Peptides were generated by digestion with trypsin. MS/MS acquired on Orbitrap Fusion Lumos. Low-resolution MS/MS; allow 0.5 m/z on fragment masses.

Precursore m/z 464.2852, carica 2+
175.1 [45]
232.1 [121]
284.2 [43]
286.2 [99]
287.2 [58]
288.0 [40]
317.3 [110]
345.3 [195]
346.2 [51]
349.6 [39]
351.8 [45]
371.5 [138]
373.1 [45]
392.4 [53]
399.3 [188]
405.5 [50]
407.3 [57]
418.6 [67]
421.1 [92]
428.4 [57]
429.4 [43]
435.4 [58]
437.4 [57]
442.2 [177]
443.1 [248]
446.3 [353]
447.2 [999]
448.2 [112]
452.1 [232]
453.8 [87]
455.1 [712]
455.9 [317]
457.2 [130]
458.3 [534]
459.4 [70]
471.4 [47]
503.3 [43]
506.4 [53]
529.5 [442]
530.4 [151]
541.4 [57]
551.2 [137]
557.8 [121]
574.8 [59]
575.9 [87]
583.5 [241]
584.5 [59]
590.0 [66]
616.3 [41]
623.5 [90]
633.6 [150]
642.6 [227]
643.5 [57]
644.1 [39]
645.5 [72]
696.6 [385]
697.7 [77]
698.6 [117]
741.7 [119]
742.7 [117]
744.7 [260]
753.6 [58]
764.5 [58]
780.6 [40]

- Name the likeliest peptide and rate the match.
  GEVLALIGR
Chance of being right: 99%

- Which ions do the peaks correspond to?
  {"y1": 175.1, "y2": 232.1, "b3": 286.2, "y3": 345.3, "b4": 399.3, "precursor-H2O²⁺": 455.1, "y4": 458.3, "y4 M+1": 459.4, "y5": 529.5, "y5 M+1": 530.4, "b6": 583.5, "b6 M+1": 584.5, "y6": 642.6, "y6 M+1": 643.5, "b7": 696.6, "b7 M+1": 697.7, "y7": 741.7, "b8": 753.6}

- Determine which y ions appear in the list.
  y1, y2, y3, y4, y5, y6 and y7.

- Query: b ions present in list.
  b3, b4, b6, b7 and b8.

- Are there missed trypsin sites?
  Missed cleavages: none.